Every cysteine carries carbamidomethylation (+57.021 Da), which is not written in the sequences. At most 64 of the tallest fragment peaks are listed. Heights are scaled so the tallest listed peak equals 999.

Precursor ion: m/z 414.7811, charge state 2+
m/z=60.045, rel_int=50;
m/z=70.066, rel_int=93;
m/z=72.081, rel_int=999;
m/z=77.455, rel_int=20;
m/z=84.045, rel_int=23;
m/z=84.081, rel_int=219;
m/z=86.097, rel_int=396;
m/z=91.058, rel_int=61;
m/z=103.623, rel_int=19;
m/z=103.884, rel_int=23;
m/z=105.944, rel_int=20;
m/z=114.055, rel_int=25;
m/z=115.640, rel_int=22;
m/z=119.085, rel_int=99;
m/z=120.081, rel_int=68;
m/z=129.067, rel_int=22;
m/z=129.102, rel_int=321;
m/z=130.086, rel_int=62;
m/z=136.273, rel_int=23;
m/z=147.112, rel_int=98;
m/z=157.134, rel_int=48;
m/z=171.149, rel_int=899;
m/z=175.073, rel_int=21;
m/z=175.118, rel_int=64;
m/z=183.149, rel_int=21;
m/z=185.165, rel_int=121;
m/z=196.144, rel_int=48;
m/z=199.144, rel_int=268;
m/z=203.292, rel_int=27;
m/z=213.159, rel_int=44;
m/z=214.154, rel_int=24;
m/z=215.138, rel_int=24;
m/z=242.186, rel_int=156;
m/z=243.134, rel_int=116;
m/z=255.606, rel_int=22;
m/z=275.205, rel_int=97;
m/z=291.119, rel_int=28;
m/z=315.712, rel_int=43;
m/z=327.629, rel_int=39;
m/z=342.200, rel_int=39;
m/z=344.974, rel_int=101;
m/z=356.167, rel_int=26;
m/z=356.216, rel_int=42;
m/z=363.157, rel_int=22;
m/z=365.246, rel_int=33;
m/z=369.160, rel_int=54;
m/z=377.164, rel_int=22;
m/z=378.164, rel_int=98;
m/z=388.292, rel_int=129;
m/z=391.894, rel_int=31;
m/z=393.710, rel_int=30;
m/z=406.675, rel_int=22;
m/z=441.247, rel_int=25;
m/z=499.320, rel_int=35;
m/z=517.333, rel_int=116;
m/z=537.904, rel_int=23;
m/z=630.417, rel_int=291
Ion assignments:
147.112: y1
275.205: y2
388.292: y3
517.333: y4
630.417: y5
315.712: y5^2+
365.246: y6^2+
199.144: b2
129.102: y1-H2O
130.086: y1-NH3
499.320: y4-H2O
171.149: a2
185.165: internal-VI-CO
213.159: internal-VI
215.138: internal-IE-CO
242.186: internal-LK
243.134: internal-IE
342.200: internal-VIE
356.216: internal-IEL
72.081: imm. V
84.045: imm. E-H2O
84.081: imm. K-NH3
86.097: imm. L/I
Candidate sequences: {"VVIELKK": "high"}
Elemental formula: C39H73N9O10
Calculated monoisotopic mass: 827.5480 Da
Share of listed intensity explained: 77%
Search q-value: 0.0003
Source protein: DNA topoisomerase 4 subunit A (parC, A0ABN3ZB44)
Organism: Bacillus atrophaeus
Observed mass: 827.548 Da
Residues whose order the peaks leave open: none

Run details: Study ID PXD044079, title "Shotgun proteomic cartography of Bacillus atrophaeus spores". Sample origin: Bacillus atrophaeus ATCC 9372. The sample: strain: ATCC 9372; material: spores; extract: SDS-PAGE single band, trypsin digest. Protease used: trypsin. Instrument = Q Exactive HF.